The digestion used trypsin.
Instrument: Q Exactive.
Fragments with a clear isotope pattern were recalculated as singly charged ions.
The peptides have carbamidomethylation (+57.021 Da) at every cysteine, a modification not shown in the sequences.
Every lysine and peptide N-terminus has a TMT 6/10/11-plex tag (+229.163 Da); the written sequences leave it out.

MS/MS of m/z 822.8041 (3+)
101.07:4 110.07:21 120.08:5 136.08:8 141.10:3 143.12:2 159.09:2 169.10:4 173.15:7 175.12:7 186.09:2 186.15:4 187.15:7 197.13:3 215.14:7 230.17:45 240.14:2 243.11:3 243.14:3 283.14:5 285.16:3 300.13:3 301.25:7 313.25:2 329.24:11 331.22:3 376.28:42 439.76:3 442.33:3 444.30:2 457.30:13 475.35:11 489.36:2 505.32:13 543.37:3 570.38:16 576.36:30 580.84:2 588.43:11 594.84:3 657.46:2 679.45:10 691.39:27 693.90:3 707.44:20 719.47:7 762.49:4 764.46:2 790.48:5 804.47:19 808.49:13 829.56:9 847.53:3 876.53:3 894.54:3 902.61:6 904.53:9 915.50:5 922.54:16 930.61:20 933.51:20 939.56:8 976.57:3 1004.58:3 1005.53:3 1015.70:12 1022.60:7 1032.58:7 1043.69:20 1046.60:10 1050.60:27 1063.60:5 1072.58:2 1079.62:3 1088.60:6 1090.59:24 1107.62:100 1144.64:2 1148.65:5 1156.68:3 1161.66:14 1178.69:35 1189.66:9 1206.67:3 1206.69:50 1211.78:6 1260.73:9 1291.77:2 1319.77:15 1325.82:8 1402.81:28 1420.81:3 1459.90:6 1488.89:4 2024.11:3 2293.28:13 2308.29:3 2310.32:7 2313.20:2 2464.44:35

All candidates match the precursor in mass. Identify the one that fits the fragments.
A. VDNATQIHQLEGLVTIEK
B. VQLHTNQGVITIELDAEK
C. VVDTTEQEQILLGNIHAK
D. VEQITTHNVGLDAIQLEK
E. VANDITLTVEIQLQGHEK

Answer B: VQLHTNQGVITIELDAEK. Matches (b and y ions) = 3 for A, 18 for B, 2 for C, 3 for D and 4 for E.

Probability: 99%
Fragment annotation: 1107.62 -> b8, 230.17 -> tag ion, 376.28 -> y1, 576.36 -> y3, 1402.81 -> b11-H2O, 1050.60 -> b7, 691.39 -> y4, 1090.59 -> b8-NH3, 110.07 -> H immonium, 707.44 -> b4, 933.51 -> y6, 804.47 -> y5, 922.54 -> b6, 570.38 -> b3, 1319.77 -> b10, 808.49 -> b5, 457.30 -> b2, 505.32 -> y2, 329.24 -> b1, 1046.60 -> y7, 679.45 -> a4, 904.53 -> b6-H2O, 1260.73 -> y9, 1189.66 -> b9-NH3, 1032.58 -> b7-H2O, 1022.60 -> a7, 301.25 -> a1, 215.14 -> internal IT, 187.15 -> internal IT-CO, 790.48 -> b5-H2O, 915.50 -> y6-H2O, 101.07 -> Q immonium, 1079.62 -> a8, 1420.81 -> b11, 285.16 -> internal QGV, 197.13 -> internal IT-H2O, 894.54 -> a6, 300.13 -> internal NQG, 243.14 -> internal IE, 594.84 -> b9-H2O 2+, 243.11 -> internal NQ, 186.09 -> internal QG, 1291.77 -> a10